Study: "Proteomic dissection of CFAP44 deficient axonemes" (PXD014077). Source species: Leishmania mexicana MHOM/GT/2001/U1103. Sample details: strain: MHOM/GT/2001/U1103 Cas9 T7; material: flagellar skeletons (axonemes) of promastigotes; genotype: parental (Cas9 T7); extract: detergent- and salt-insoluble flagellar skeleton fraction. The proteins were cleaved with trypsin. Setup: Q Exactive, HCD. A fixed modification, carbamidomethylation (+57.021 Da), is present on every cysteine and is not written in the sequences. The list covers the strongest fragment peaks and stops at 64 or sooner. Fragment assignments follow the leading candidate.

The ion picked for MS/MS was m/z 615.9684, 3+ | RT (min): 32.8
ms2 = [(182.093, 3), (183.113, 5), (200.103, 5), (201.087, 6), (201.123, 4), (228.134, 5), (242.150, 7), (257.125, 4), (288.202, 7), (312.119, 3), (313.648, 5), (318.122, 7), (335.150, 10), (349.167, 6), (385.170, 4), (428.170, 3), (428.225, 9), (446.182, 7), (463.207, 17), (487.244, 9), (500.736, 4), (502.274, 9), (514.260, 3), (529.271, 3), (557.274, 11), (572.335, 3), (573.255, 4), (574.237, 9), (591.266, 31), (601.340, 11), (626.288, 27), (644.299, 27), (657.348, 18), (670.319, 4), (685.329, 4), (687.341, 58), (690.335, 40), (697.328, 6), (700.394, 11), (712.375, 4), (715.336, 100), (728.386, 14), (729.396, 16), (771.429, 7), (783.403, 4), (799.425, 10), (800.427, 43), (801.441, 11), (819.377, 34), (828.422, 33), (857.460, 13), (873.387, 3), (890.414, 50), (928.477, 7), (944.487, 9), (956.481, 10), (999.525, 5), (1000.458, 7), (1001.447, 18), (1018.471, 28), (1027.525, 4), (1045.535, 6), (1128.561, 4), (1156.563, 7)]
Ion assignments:
335.15,y2+ +CR
463.21,y3+ +Q
591.27,y4+ +Q
690.34,y5+ +V
819.38,y6+ +E
890.41,y7+ +A
1018.47,y8+ +Q
428.23,b4+
644.30,b6+ +ES
715.34,b7+ +A
828.42,b8+ +I
956.48,b9+ +Q
1027.53,b10+ +A
514.26,b10++
1156.56,b11+ +E
318.12,y2-NH3+
446.18,y3-NH3+
573.26,y4-H2O+
574.24,y4-NH3+
873.39,y7-NH3+
1000.46,y8-H2O+
1001.45,y8-NH3+
500.74,y8-H2O++
626.29,b6-H2O+
313.65,b6-H2O++
697.33,b7-H2O+
349.17,b7-H2O++
687.34,a7+
800.43,a8+
999.53,a10+
1128.56,a11+
200.10,int QA
201.09,int EA
228.13,int VQ
242.15,int IQ
257.13,int QQ
Peptide: REAAESAIQAEVQQCR (99%)
Modifications: only the fixed ones
Matched intensity: 75%
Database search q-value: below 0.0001